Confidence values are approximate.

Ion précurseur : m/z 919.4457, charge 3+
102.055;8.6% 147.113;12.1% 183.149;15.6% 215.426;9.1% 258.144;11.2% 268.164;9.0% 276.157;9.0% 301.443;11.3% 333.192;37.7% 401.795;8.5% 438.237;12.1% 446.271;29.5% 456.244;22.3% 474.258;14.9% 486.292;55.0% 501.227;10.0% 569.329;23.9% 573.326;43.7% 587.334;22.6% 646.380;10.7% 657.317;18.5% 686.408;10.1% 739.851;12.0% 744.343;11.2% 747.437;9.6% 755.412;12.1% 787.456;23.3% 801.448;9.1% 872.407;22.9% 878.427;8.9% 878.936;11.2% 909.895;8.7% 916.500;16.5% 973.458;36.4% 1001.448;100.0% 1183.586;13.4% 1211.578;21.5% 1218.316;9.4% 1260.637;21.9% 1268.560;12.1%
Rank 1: RLEEESQEPLGSGEGNQETLSPLEK
Reliability: 99%
PTMs: none
Calculated monoisotopic mass: 2755.3148 Da
Intensity explained: 59%
Bond coverage: 12 of 24
Source protein: Nestin (NES, I3LNY6)
Taxon: Sus scrofa
Precursor neutral mass: 2755.315 Da
Residues the ladder does not order: R1-E5, P9-L10, G11-Q17, P22-L23
Ions assigned: 102.055 immonium E, 147.113 y1, 258.144 y2-H2O, 268.164 PLG internal, 276.157 y2, 486.292 y4, 501.227 b8(2+), 573.326 y5, 657.317 b5, 686.408 y6, 744.343 b6, 787.456 y7, 872.407 b7, 878.427 y17(2+), 878.936 y17(2+) iso1, 916.500 y8, 973.458 a8, 1001.448 b8, 1183.586 a10, 1211.578 b10

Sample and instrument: This one is from Sus scrofa domesticus. The proteins had been digested by trypsin. Spectra from Q Exactive HF, fragmentation method HCD.